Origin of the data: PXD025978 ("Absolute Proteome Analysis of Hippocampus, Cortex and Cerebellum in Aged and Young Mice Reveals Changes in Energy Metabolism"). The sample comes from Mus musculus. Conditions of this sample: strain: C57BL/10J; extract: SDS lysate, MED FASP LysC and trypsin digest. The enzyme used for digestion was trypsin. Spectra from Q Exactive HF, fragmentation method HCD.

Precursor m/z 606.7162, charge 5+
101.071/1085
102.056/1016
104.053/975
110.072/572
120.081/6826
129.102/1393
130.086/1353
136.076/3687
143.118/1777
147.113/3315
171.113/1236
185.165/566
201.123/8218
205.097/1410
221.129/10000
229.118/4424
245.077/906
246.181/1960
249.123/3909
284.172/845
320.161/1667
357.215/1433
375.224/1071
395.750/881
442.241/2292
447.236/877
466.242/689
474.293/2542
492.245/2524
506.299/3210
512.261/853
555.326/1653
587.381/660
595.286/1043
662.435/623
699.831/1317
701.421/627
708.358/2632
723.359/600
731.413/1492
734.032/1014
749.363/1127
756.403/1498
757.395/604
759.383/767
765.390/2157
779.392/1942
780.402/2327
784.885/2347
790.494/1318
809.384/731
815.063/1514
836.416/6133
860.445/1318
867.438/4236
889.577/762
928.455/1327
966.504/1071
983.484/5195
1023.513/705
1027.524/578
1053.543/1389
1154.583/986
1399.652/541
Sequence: DRVALSNMNVIDRKPYPDDENLVEVK
Confidence: high, 90%
Modifications: none
Elemental formula: C130H213N37O44S
Calculated mass: 3028.5288 Da
Matched intensity: 29%
Cleavages seen: 10 of 25
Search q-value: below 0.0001
Organism: Mus musculus
Fragment annotation: 983.484 = b9-H2O; 136.076 = imm(Y); 147.113 = y1; 474.293 = y4; 492.245 = b9-H2O++; 442.241 = b4; 246.181 = y2; 555.326 = b5; 815.063 = b21+++; 756.403 = b7; 357.215 = y3-H2O; 129.102 = y1-H2O; 130.086 = y1-NH3; 928.455 = y8-NH3; 375.224 = y3; 102.056 = imm(E); 734.032 = b19+++; 104.053 = imm(M); 587.381 = y5; 701.421 = y6